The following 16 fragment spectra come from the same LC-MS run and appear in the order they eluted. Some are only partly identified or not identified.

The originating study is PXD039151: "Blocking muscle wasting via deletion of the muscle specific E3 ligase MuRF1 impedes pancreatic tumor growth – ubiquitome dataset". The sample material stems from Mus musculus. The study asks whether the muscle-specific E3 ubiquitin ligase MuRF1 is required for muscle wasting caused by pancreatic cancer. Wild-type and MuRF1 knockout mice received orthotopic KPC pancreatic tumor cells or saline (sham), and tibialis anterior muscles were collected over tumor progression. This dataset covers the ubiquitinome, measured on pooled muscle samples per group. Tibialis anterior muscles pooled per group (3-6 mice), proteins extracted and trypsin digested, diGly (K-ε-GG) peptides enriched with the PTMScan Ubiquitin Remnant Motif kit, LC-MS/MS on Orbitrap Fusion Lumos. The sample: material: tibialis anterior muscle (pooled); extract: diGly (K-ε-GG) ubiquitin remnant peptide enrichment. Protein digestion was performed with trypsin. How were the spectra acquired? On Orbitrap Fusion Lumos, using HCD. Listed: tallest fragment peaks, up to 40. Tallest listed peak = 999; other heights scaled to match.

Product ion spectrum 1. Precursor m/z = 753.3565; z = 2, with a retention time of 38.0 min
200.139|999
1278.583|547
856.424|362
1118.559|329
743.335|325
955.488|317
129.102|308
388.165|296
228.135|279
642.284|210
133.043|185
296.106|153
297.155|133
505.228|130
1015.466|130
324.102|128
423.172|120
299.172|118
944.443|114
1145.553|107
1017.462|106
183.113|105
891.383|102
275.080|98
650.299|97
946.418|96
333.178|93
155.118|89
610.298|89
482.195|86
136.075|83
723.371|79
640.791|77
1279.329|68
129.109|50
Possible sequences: {"NIC[Carbamidomethyl]YVITHGDAKD": "99%"}
PTMs: carbamidomethylation on C3
Explained intensity: 70%
Cleavages seen: 8 of 12
Measured neutral mass: 1504.698 Da
Cleavage: one end was not made by the enzyme
Explained peaks: immonium C(cam) (133.04) | immonium Y (136.08) | a2+ (200.14) | b2+ (228.14) | int. C[Carbamidomethyl]Y-CO (296.11) | int. C[Carbamidomethyl]Y (324.10) | y3+ (333.18) | b3+ (388.17) | int. C[Carbamidomethyl]YV (423.17) | y5+ (505.23) | y6+ (642.28) | b5+ (650.30) | y7+ (743.34) | y8+ (856.42) | y9+ (955.49) | y10+ (1118.56) | y11+ (1278.58)

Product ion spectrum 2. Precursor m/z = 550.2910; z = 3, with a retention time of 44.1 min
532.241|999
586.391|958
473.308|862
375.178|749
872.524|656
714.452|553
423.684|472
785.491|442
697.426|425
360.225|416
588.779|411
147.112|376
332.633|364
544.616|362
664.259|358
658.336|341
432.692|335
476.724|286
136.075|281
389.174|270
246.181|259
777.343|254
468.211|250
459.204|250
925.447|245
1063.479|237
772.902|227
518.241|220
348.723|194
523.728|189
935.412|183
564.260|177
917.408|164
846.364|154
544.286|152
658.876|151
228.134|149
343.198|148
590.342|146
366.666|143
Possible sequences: {"NW[Dioxidation]HHGLSAQILNVK": "85%"}
PTMs: dioxidation on W2
Explained intensity: 79%
Cleavages seen: 11 of 13
From protein: Isoform 5 of LIM domain-binding protein 3 (Ldb3, Q9JKS4-5)
Measured neutral mass: 1647.851 Da
Explained peaks: y1+ (147.11) | int. LN (228.13) | y2+ (246.18) | b5++ (332.63) | y3-NH3+ (343.20) | y3+ (360.23) | b6++ (389.17) | b7-H2O++ (423.68) | b7++ (432.69) | b8-H2O++ (459.20) | b8++ (468.21) | y4+ (473.31) | b9-NH3++ (523.73) | b9++ (532.24) | precursor-H2O+++ (544.29) | precursor-NH3+++ (544.62) | y5+ (586.39) | b10++ (588.78) | y11++ (590.34) | y12++ (658.88) | b5+ (664.26) | y6-NH3+ (697.43) | y6+ (714.45) | b6+ (777.34) | y7+ (785.49) | b7-H2O+ (846.36) | y8+ (872.52) | b8-H2O+ (917.41) | b8+ (935.41) | b9+ (1063.48)

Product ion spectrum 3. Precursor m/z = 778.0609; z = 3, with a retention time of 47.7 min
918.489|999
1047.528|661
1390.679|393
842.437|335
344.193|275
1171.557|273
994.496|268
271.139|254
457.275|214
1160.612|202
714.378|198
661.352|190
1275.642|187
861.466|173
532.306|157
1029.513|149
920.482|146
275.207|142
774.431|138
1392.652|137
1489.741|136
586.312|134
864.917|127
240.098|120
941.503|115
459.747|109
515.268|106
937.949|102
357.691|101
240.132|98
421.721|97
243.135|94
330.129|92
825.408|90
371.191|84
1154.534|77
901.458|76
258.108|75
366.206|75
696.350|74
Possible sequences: {"TK[GG]LEQQVDDLEGSLEQEKK with an M+1 precursor": "99%"}
PTMs: a diglycine remnant of ubiquitin on K2
Explained intensity: 90%
Cleavages seen: 15 of 18
Measured neutral mass: 2331.161 Da (M+1 peak)
Explained peaks: int. EQ-H2O (240.10) | int. LE (243.14) | int. EQ (258.11) | y2+ (275.21) | int. VDD (330.13) | b2+ (344.19) | b5++ (357.69) | int. LEQ (371.19) | b6++ (421.72) | b3+ (457.28) | y8++ (459.75) | y9-H2O++ (515.27) | y4+ (532.31) | b4+ (586.31) | y5+ (661.35) | b5+ (714.38) | y6+ (774.43) | b6-NH3+ (825.41) | b6+ (842.44) | y7+ (861.47) | y15-NH3++ (864.92) | y8-NH3+ (901.46) | y8+ (918.49) | y16++ (937.95) | b7+ (941.50) | y17++ (994.50) | y9-H2O+ (1029.51) | y9+ (1047.53) | b9-NH3+ (1154.53) | y10+ (1160.61) | b9+ (1171.56) | y11+ (1275.64) | y12+ (1390.68) | y13+ (1489.74)

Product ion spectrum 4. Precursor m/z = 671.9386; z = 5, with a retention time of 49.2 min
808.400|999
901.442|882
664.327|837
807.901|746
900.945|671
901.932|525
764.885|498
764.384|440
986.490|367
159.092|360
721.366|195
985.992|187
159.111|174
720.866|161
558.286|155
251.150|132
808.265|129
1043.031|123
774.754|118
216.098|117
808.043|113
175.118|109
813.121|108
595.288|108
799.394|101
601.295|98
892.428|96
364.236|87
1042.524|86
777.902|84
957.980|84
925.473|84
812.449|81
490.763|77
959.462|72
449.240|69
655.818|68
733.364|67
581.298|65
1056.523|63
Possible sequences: {"VKYKENYMSQLGIWSSIPDRPEHFHHR with an M+1 precursor": "99%"}
PTMs: none
Explained intensity: 82%
Cleavages seen: 15 of 26
From protein: Nebulin (Neb, A0A571BF58)
Measured neutral mass: 3354.657 Da (M+1 peak)
Explained peaks: immonium W (159.09) | y1+ (175.12) | int. SQ (216.10) | y3+ (449.24) | y8++ (558.29) | int. PDRPE (595.29) | y10-NH3++ (655.82) | y10++ (664.33) | y11++ (720.87) | b12++ (721.37) | y5+ (733.36) | y12++ (764.38) | y12++ M+1 (764.89) | b13++ (777.90) | b20+++ (799.39) | y13++ (807.90) | y13++ M+1 (808.40) | y14-NH3++ (892.43) | y14++ (900.95) | y14++ M+1 (901.44) | b7+ (925.47) | b16++ (957.98) | y7+ (959.46) | y16++ (985.99) | y16++ M+1 (986.49) | y17++ (1042.52) | y17++ M+1 (1043.03) | b8+ (1056.52)

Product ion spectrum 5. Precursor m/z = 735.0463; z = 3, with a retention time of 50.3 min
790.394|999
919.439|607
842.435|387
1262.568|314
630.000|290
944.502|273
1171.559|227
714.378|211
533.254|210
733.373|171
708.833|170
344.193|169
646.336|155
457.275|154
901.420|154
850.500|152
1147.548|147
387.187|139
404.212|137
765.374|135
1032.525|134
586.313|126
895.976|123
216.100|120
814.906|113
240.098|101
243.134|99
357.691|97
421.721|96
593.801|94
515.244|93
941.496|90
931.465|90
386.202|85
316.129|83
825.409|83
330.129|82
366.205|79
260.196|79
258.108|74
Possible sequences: {"VK[GG]LEQQVDDLEGSLEQEK with an M+2 precursor": "85%"}
PTMs: a diglycine remnant of ubiquitin on K2
Explained intensity: 52%
Cleavages seen: 9 of 17
Measured neutral mass: 2202.117 Da (M+2 peak)
Explained peaks: int. EQ-H2O (240.10) | int. LE (243.13) | int. EQ (258.11) | int. VDD (330.13) | y3-H2O+ (386.20) | y3-NH3+ (387.19) | y3+ (404.21) | y4-H2O+ (515.24) | y4+ (533.25) | y5+ (646.34) | y6+ (733.37) | y7+ (790.39) | y8-H2O+ (901.42) | y8+ (919.44) | y9+ (1032.53) | y10+ (1147.55) | y11+ (1262.57)

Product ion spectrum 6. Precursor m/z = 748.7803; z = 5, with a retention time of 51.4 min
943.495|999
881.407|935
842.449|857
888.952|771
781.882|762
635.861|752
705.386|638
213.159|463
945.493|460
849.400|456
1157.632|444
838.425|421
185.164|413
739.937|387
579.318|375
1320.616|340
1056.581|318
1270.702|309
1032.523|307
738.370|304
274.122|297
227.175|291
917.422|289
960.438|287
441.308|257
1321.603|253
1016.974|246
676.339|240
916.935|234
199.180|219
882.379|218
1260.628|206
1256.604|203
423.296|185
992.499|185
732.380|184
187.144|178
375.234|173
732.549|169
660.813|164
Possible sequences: {"IC[Carbamidomethyl]QTYGLRPK[GG]SGNPYITLSSQDINNKWDTVR with an M+1 precursor": "90%"}
PTMs: carbamidomethylation on C2 and a diglycine remnant of ubiquitin on K10
Explained intensity: 29%
Cleavages seen: 11 of 30
From protein: Alpha-actinin-3 (Actn3, O88990)
Measured neutral mass: 3738.865 Da (M+1 peak)
Explained peaks: b2+ (274.12) | y3+ (375.23) | y5+ (676.34) | b12++ (738.37) | y13++ (781.88) | y14++ (838.43) | y15++ (888.95) | b15-NH3++ (916.94) | y16++ (945.49) | b8+ (992.50) | y8+ (1032.52) | y10+ (1260.63)

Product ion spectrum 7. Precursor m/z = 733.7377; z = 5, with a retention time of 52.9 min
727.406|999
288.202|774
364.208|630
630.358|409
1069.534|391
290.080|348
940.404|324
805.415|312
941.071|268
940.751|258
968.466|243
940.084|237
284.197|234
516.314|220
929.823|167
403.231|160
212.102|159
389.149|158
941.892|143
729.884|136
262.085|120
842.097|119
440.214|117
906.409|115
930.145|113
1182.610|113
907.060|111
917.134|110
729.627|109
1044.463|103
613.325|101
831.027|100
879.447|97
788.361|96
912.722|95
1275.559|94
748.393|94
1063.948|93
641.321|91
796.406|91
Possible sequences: {"C[Carbamidomethyl]EVTYKDKFDSC[Carbamidomethyl]SFDLEVHESTGTTPNIDIR with an M+1 precursor": "90%"}
PTMs: carbamidomethylation on C1 and carbamidomethylation on C12
Explained intensity: 50%
Cleavages seen: 8 of 30
From protein: Myosin-binding protein C, slow-type (Mybpc1, A0A571BEN1)
Measured neutral mass: 3663.652 Da (M+1 peak)
Explained peaks: int. PN (212.10) | a2+ (262.09) | y2+ (288.20) | b2+ (290.08) | y6++ (364.21) | b3+ (389.15) | y3+ (403.23) | int. PNID (440.21) | y4+ (516.31) | y5-NH3+ (613.33) | y5+ (630.36) | y6+ (727.41) | b15++ (941.89)

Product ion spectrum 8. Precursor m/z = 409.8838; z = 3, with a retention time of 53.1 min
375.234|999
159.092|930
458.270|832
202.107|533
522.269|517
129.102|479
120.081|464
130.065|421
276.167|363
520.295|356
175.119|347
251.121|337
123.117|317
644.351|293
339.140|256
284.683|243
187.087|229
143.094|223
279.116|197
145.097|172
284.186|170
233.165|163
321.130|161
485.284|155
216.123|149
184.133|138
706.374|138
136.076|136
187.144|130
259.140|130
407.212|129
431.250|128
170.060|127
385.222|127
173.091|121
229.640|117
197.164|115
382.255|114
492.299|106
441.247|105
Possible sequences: {"KMFLWM[Oxidation]VTR": "99%"}
PTMs: oxidation on M6
Explained intensity: 50%
Cleavages seen: 6 of 8
Measured neutral mass: 1226.630 Da
Cleavage: one end was not made by the enzyme
Explained peaks: immonium F (120.08) | immonium W (159.09) | y1+ (175.12) | y2-NH3+ (259.14) | y2+ (276.17) | y3+ (375.23) | b3+ (407.21) | y4-CH4SO+ (458.27) | a4+ (492.30) | b4+ (520.30) | y4+ (522.27) | y5-CH4SO+ (644.35) | b5+ (706.37)

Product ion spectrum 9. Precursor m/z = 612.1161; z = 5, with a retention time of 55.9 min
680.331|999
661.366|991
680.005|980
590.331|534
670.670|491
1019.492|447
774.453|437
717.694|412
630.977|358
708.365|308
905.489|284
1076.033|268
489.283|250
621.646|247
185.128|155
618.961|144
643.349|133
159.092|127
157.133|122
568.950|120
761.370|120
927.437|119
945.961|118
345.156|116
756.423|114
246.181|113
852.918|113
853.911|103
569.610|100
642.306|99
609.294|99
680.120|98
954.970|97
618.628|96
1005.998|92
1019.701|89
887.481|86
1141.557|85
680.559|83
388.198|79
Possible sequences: {"IAVGIHHAHHHYHHGWFIMIATGWVK with an M+1 precursor": "90%"}
PTMs: none
Explained intensity: 65%
Cleavages seen: 10 of 25
From protein: Trimeric intracellular cation channel type A (Tmem38a, Q3TMP8)
Measured neutral mass: 3055.544 Da (M+1 peak)
Explained peaks: a2+ (157.13) | immonium W (159.09) | b2+ (185.13) | y2+ (246.18) | int. TGW (345.16) | y4+ (489.28) | b15+++ (568.95) | y5+ (590.33) | b16+++ (630.98) | y6-H2O+ (643.35) | y6+ (661.37) | b17+++ (680.01) | b18+++ (717.69) | b19+++ (761.37) | y7+ (774.45) | b15++ (852.92) | y8-H2O+ (887.48) | y8+ (905.49) | b16++ (945.96) | b17++ (1019.49) | b18++ (1076.03) | b19++ (1141.56)

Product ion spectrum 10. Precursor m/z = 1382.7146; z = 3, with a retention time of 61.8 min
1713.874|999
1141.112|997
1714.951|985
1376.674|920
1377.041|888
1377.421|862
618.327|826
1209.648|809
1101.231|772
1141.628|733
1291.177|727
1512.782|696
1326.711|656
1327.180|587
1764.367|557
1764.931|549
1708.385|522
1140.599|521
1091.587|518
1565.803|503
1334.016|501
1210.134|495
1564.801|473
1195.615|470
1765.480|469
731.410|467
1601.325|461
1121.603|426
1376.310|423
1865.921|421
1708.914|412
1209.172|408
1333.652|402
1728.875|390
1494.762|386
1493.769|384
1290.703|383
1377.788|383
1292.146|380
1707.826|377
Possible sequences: {"SNN[Deamidated]FQKPKPAKGKAEAHFSLVHYAGTVDYNIIGWLDK with an M+1 precursor": "25%", "SN[Deamidated]NFQKPKPAKGKAEAHFSLVHYAGTVDYNIIGWLDK with an M+1 precursor": "25%", "SNNFQ[Deamidated]KPKPAKGKAEAHFSLVHYAGTVDYNIIGWLDK with an M+1 precursor": "5%"}
Measured neutral mass: 4145.122 Da (M+1 peak)
Explained peaks for the first candidate: y5+ (618.33) | y6+ (731.41) | b20++ (1091.59) | y9+ (1121.60) | b21++ (1141.11) | b22++ (1209.65) | b23++ (1291.18) | b24++ (1326.71) | y13+ (1493.77) | y13+ M+1 (1494.76) | b28++ (1512.78) | y14+ (1564.80) | y14+ M+1 (1565.80)

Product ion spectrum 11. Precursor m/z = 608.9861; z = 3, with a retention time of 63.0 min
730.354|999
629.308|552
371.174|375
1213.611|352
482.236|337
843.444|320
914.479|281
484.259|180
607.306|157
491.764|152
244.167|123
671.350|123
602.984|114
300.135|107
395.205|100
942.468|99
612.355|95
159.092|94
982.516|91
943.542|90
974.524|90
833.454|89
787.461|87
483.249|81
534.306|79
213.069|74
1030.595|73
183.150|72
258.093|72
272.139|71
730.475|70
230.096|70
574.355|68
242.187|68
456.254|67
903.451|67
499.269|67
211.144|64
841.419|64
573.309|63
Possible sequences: {"C[Carbamidomethyl]PLLKP[Oxidation]WALTFSYGR": "45%", "C[Carbamidomethyl]PLLKPW[Oxidation]ALTFSYGR": "30%"}
Measured neutral mass: 1823.936 Da
Explained peaks for the first candidate: immonium W (159.09) | int. PL-CO (183.15) | int. PL (211.14) | a2+ (230.10) | int. LK (242.19) | b2+ (258.09) | int. P[Oxidation]W-CO (272.14) | int. P[Oxidation]W (300.14) | b3+ (371.17) | y3+ (395.21) | y4+ (482.24) | b8-NH3++ (483.25) | b4+ (484.26) | b8++ (491.76) | int. KP[Oxidation]WA (499.27) | precursor-H2O+++ (602.98) | y10++ (607.31) | b5+ (612.36) | y5+ (629.31) | y11++ (671.35) | y6+ (730.35) | y7+ (843.44) | y8+ (914.48) | b8+ (982.52) | y10+ (1213.61)

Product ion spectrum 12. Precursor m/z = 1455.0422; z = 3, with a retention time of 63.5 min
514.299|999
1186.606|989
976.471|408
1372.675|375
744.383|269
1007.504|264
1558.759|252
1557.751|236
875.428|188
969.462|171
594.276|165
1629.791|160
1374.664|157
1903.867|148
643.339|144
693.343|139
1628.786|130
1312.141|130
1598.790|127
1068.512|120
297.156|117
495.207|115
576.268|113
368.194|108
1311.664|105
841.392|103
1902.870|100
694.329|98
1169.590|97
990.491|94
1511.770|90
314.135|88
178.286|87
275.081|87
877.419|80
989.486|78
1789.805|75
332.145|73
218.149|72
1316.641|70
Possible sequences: {"TTEYVVSNLKPGVNYYFQVSAVNC[Carbamidomethyl]AGQGEPITMTEPAQAK with an M+1 precursor": "85%"}
PTMs: carbamidomethylation on C24
Explained intensity: 81%
Cleavages seen: 16 of 39
From protein: Titin (Ttn, A2ASS6)
Measured neutral mass: 4362.105 Da (M+1 peak)
Explained peaks: y2+ (218.15) | int. NC[Carbamidomethyl] (275.08) | int. PAQ (297.16) | b3-H2O+ (314.14) | b3+ (332.15) | int. PGVN (368.19) | b4+ (495.21) | y5+ (514.30) | b5-H2O+ (576.27) | b5+ (594.28) | y6+ (643.34) | b6+ (693.34) | y7+ (744.38) | y8+ (875.43) | y9+ (976.47) | b9-H2O+ (989.49) | b9-H2O+ M+1 (990.49) | b9+ (1007.50) | y11-NH3+ (1169.59) | y11+ (1186.61) | y13+ (1372.68) | y15+ (1557.75) | y15+ M+1 (1558.76) | y16+ (1628.79) | y16+ M+1 (1629.79) | y18+ (1902.87) | y18+ M+1 (1903.87)

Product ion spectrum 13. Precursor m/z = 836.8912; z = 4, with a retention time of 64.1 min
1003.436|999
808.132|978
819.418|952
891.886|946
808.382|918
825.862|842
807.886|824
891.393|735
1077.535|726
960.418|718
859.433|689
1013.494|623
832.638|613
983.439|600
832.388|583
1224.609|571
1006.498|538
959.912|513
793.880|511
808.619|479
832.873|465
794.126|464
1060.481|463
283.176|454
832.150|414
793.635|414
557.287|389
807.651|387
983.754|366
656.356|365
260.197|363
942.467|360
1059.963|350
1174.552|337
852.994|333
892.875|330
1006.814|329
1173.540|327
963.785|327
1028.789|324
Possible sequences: {"DGPGKYQLFAFISHMGTSTMC[Carbamidomethyl]GHYVC[Carbamidomethyl]HIK with an M+2 precursor": "99%"}
PTMs: carbamidomethylation on C21 and carbamidomethylation on C26
Explained intensity: 45%
Cleavages seen: 13 of 28
From protein: Ubiquitin carboxyl-terminal hydrolase 5 (Usp5, P56399)
Measured neutral mass: 3343.536 Da (M+2 peak)
Explained peaks: y2+ (260.20) | int. PGK (283.18) | y4+ (557.29) | y5+ (656.36) | y6+ (819.42) | y14++ (825.86) | b8+ (859.43) | y16++ (959.91) | y16++ M+1 (960.42) | y17++ (1003.44) | b9+ (1006.50) | y8+ (1013.49) | y18++ (1059.96) | b10+ (1077.54) | y9+ (1173.54) | y9+ M+1 (1174.55) | b11+ (1224.61)

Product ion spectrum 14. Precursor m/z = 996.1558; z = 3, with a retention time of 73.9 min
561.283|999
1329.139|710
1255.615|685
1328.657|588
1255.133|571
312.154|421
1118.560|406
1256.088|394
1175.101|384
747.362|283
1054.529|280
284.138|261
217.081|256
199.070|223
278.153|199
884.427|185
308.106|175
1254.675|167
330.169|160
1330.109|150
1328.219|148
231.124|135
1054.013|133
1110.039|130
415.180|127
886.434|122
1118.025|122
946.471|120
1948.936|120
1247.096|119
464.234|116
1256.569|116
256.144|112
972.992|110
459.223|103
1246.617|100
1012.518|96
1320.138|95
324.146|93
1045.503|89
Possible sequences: {"ESIFC[Carbamidomethyl]IQYNVRAFMN[Deamidated]VKHWPWMK with an M+1 precursor": "60%", "ESIFC[Carbamidomethyl]IQYN[Deamidated]VRAFMNVKHWPWMK with an M+1 precursor": "30%"}
Measured neutral mass: 2985.446 Da (M+1 peak)
Explained peaks for the first candidate: b2-H2O+ (199.07) | b2+ (217.08) | int. WP-CO (256.14) | y2+ (278.15) | int. WP (284.14) | int. FC[Carbamidomethyl] (308.11) | b3-H2O+ (312.15) | int. HW (324.15) | b3+ (330.17) | int. PWM (415.18) | b4-H2O+ (459.22) | y3+ (464.23) | y4+ (561.28) | y5+ (747.36) | y6+ (884.43) | y15++ (972.99) | y7+ (1012.52) | y16++ (1054.53) | y17-NH3++ (1110.04) | y17++ (1118.56) | y18++ (1175.10) | y19-NH3++ (1246.62) | y19++ (1255.13) | y20-NH3++ (1320.14) | y20++ (1328.66)

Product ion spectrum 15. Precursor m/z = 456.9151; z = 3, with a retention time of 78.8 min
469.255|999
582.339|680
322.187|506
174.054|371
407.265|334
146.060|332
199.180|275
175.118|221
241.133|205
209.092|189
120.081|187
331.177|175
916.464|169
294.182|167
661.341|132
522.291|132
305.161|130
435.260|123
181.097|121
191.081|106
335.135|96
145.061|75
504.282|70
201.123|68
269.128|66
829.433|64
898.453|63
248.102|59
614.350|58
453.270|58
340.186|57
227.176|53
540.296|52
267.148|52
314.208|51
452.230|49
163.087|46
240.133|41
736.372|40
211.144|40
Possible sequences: {"EPLISGW[Trp->Kynurenin]LFFR": "90%"}
PTMs: oxidation to kynurenine on W7
Explained intensity: 65%
Cleavages seen: 7 of 10
Measured neutral mass: 1367.723 Da
Explained peaks: immonium F (120.08) | int. SG (145.06) | y1+ (175.12) | int. LI-CO (199.18) | int. IS (201.12) | b2-H2O+ (209.09) | int. PL (211.14) | int. LI (227.18) | int. GW[Trp->Kynurenin] (248.10) | y2-NH3+ (305.16) | int. LIS (314.21) | y2+ (322.19) | int. SGW[Trp->Kynurenin] (335.14) | b3+ (340.19) | b4-H2O+ (435.26) | y3-NH3+ (452.23) | b4+ (453.27) | y3+ (469.26) | b5-H2O+ (522.29) | b5+ (540.30) | y4+ (582.34) | y6+ (829.43) | y7-H2O+ (898.45) | y7+ (916.46)

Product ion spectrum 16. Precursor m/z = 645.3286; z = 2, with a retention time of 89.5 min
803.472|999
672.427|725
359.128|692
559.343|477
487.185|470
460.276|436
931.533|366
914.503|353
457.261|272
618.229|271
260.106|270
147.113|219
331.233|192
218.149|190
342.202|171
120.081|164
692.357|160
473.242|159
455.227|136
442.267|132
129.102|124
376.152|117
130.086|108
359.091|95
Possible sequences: {"EVM[Oxidation]Q[Ammonia-loss]MLVELAK": "70%"}
Measured neutral mass: 1288.643 Da
Explained peaks: y1-H2O+ (129.10) | y1-NH3+ (130.09) | y1+ (147.11) | y2+ (218.15) | y3+ (331.23) | int. LVE (342.20) | b3+ (376.15) | y4-H2O+ (442.27) | y4+ (460.28) | int. MLVE (473.24) | b4+ (487.19) | y5+ (559.34) | b5+ (618.23) | y6+ (672.43) | y7+ (803.47) | y8+ (914.50)